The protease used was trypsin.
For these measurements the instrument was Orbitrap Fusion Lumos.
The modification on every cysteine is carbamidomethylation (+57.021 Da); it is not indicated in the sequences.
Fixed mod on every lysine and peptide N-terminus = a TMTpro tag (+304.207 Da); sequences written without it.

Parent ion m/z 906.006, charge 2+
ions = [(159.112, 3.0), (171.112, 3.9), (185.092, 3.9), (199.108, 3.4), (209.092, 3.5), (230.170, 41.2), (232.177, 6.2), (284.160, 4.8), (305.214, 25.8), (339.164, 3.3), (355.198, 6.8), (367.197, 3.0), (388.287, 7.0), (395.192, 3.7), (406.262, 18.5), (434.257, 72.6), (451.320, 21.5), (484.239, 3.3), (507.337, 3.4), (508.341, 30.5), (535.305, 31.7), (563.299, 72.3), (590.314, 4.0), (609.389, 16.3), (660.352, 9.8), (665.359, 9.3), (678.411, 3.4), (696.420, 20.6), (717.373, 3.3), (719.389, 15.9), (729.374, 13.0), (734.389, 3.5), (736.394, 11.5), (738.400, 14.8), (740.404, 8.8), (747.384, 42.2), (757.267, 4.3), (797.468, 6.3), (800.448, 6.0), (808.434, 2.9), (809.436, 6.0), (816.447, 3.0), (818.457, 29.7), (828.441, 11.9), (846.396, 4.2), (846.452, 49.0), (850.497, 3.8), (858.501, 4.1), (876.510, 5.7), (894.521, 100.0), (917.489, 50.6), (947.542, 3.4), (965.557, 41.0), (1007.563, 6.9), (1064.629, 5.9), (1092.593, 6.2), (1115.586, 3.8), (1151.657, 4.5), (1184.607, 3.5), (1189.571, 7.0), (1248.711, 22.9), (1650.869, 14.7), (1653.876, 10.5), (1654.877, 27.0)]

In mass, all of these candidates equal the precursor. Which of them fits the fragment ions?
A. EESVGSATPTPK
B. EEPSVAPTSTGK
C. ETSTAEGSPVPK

Candidate B. b and y ion matches: 4 for A, 17 for B and 3 for C.

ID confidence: firm, 99%
Peak annotations: [(451.320, "y1 +K"), (508.341, "y2 +G"), (609.389, "y3 +T"), (696.420, "y4 +S"), (797.468, "y5 +T"), (894.521, "y6 +P"), (965.557, "y7 +A"), (1064.629, "y8 +V"), (1151.657, "y9 +S"), (1248.711, "y10 +P"), (434.257, "b1 +E"), (563.299, "b2 +E"), (660.352, "b3 +P"), (747.384, "b4 +S"), (846.452, "b5 +V"), (917.489, "b6 +A"), (1115.586, "b8 +PT"), (678.411, "y4-H2O"), (876.510, "y6-H2O"), (947.542, "y7-H2O"), (729.374, "b4-H2O"), (828.441, "b5-H2O"), (1184.607, "b9-H2O"), (406.262, "a1"), (535.305, "a2"), (719.389, "a4"), (818.457, "a5"), (171.112, "int. VA"), (185.092, "int. PS"), (199.108, "int. PT"), (284.160, "int. PSV"), (355.198, "int. PSVA"), (305.214, "intact tag")]